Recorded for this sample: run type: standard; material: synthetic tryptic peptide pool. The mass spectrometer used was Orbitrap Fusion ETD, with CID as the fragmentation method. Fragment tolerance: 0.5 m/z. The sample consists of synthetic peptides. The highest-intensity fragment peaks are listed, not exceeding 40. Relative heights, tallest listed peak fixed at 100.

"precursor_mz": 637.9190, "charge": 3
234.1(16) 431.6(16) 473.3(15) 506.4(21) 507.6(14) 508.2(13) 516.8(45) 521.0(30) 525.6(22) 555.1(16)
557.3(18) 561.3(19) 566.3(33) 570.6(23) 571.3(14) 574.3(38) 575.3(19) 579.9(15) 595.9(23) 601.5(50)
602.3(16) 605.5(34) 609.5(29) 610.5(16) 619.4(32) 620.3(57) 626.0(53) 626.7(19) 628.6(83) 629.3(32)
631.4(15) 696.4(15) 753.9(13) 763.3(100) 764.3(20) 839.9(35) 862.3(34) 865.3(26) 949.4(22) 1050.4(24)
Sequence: C[Carbamidomethyl]PC[Carbamidomethyl]HFC[Carbamidomethyl]TSVNQDGDSK, 99%
Calculated mass: 1910.7346 Da | Precursor mass error: +0.3 ppm | Bonds covered: 8 of 15 | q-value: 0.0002 | Order not shown by the fragments: C1-H4, C6-T7, N10-Q11, G13-D14, S15-K16
Fragment annotation: y2+ 234.1, y8++ or b6++ 431.6, b8-H2O++ or y10-H2O++ 516.8, y5+ 521.0, b8++ or y10++ 525.6, b4+ 555.1, b9-H2O++ 566.3, y11++ 605.5, b11++ 696.4, b12++ 753.9, y7+ 763.3, y7+ isotope 764.3, b14++ 839.9, y8+ 862.3, y9+ 949.4, y10+ or b8+ 1050.4